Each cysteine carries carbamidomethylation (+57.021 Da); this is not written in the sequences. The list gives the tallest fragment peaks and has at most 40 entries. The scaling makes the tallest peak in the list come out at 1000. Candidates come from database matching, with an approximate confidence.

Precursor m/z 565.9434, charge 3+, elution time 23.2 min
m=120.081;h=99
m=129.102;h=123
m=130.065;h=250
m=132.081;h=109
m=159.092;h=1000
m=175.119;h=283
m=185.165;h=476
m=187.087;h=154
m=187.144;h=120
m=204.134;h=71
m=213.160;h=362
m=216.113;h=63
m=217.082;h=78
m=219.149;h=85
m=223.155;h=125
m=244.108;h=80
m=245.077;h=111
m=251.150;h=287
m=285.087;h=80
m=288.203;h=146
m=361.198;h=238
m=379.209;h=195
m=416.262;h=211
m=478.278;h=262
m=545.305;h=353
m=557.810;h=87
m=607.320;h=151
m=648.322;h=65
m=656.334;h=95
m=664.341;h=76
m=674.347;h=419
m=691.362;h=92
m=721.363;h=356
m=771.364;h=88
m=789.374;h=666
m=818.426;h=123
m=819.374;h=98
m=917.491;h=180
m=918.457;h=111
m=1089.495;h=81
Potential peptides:
#1 HLQVEGGWDEEQLR (prob. 0.99)
PTMs: none
Precursor error: +4.2 ppm
Intensity explained: 67%
Cleavages seen: 12 of 13
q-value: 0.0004
From protein: Probable glycine dehydrogenase (decarboxylating) subunit 1 (gcvPA, B5Y9D4)
Position in protein: 39-52
Observed mass: 1694.808 Da
Residues the ladder does not order: H1-L2
Explained peaks: 175.119 = y1, 288.203 = y2, 416.262 = y3, 545.305 = y4, 674.347 = y5, 789.374 = y6, 1089.495 = y9, 251.150 = b2, 379.209 = b3, 478.278 = b4, 607.320 = b5, 664.341 = b6, 721.363 = b7, 656.334 = y5-H2O, 771.364 = y6-H2O, 361.198 = b3-H2O, 223.155 = a2, 216.113 = internal GW-CO, 217.082 = internal DE-CO, 244.108 = internal GW, 245.077 = internal DE, 159.092 = immonium W

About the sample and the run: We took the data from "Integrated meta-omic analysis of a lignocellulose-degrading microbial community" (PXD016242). The sample: organism: SEM1b microbial consortium (Ruminiclostridium thermocellum, Coprothermobacter proteolyticus, Methanothermobacter thermautotrophicus and others); material: cells from culture; medium: spruce cellulose medium; time: 38 h. Enzyme: trypsin. How were the spectra acquired? On Q Exactive, using HCD.